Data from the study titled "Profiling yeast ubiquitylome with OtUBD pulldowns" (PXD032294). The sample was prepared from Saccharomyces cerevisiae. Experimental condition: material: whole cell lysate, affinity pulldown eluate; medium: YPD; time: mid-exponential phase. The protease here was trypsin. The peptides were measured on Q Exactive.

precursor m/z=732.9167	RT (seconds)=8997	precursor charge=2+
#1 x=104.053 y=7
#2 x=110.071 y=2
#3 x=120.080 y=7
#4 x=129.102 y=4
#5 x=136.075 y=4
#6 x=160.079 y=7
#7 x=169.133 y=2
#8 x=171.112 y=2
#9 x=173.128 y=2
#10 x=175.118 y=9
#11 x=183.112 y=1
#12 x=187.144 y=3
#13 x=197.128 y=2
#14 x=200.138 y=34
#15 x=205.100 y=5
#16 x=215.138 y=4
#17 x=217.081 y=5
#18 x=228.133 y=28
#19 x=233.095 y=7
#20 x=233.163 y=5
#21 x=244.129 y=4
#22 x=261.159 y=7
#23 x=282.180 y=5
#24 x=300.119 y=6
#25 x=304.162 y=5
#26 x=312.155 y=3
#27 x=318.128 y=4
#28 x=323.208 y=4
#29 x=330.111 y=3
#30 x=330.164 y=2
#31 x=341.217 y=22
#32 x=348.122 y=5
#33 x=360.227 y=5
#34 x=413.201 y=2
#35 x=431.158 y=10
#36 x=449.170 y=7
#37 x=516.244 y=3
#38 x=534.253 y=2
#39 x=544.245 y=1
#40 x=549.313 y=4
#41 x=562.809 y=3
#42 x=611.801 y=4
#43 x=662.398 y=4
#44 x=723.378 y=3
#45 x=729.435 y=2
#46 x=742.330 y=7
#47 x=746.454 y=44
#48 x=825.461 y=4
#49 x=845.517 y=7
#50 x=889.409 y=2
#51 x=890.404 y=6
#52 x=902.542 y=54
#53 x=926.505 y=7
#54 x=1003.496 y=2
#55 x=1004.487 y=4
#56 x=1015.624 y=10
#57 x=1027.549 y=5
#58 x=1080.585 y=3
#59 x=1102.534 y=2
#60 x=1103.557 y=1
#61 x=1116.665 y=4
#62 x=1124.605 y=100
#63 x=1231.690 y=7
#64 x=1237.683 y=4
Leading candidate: NLIPTTYLFINR, near certain
Mods: none
Error: +3.5 ppm
Intensity explained: 47%
Bond coverage: 8 of 11
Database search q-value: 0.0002
Source protein: DNA ligase 1 (CDC9, P04819)
Protein positions: 185-196
Observed mass: 1463.819 Da
Fragment ions: 1124.605 y9, 200.138 a2, 228.133 b2, 341.217 b3, 175.118 y1, 261.159 internal LF, 120.080 F immonium, 926.505 y7, 1027.549 y8, 233.163 internal LF-CO, 549.313 y4, 136.075 Y immonium, 825.461 y6, 662.398 y5, 323.208 b3-H2O, 1237.683 y10, 562.809 y9^2